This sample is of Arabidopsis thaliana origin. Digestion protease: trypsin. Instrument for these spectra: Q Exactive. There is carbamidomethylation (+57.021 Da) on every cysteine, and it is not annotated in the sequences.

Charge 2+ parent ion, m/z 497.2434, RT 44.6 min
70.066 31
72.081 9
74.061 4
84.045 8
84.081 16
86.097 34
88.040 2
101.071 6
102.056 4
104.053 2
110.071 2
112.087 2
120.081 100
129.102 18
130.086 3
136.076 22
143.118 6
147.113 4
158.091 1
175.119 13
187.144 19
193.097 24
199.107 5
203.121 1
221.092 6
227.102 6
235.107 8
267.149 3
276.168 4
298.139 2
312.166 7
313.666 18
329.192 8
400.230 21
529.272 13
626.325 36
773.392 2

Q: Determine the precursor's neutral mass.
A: 992.472 Da, which is the difference m/z − 1.00728 multiplied by 2.

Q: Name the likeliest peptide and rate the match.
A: GYFPEAPGR (99%)

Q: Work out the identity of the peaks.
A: 175.119: y1 | 329.192: y3 | 400.230: y4 | 529.272: y5 | 626.325: y6 | 313.666: y6^2 | 773.392: y7 | 221.092: b2 | 158.091: y1-17 | 312.166: y3-17 | 193.097: a2 | 199.107: internal-PE-28 | 227.102: internal-PE | 298.139: internal-PEA | 70.066: imm(P) | 84.045: imm(E-18) | 102.056: imm(E) | 112.087: imm(R-17) | 120.081: imm(F) | 136.076: imm(Y)

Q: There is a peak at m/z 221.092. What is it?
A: The ion at m/z 221.092 is b2, corresponding to the first 2 residues (GY), charge 1+.

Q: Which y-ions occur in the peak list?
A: y1, y3, y4, y5, y6 and y7.